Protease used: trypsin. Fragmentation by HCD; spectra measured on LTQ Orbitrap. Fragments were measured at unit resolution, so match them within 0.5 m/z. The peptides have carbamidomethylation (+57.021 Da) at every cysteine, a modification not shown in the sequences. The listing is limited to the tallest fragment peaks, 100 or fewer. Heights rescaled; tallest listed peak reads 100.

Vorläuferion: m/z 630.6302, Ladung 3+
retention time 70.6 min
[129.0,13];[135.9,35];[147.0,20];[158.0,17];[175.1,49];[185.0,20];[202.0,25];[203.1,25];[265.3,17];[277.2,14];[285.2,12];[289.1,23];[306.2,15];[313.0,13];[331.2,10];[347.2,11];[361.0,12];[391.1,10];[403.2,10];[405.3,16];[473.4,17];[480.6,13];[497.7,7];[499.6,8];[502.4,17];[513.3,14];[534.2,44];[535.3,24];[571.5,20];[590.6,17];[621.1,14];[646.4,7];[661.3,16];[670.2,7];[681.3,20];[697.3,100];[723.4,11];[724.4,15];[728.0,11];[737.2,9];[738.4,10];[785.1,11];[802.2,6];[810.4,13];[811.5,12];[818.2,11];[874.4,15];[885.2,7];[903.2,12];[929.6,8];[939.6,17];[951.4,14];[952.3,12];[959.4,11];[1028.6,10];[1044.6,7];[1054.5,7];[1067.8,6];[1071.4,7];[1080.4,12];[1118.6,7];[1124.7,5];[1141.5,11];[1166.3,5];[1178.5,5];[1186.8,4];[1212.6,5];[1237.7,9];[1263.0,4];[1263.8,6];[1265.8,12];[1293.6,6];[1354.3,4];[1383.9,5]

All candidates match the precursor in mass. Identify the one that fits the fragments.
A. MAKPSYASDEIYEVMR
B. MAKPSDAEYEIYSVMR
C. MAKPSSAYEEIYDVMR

Option A, MAKPSYASDEIYEVMR.

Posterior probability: 99%
Interpreted peaks:
135.9 → immonium Y
175.1 → y1
185.0 → b2-H2O
289.1 → y2-NH3
306.2 → y2
331.2 → b3
405.3 → y3
534.2 → y4
571.5 → y9++
661.3 → b6-NH3
697.3 → y5
810.4 → y6
951.4 → b9
1054.5 → y8
1080.4 → b10
1141.5 → y9
1212.6 → y10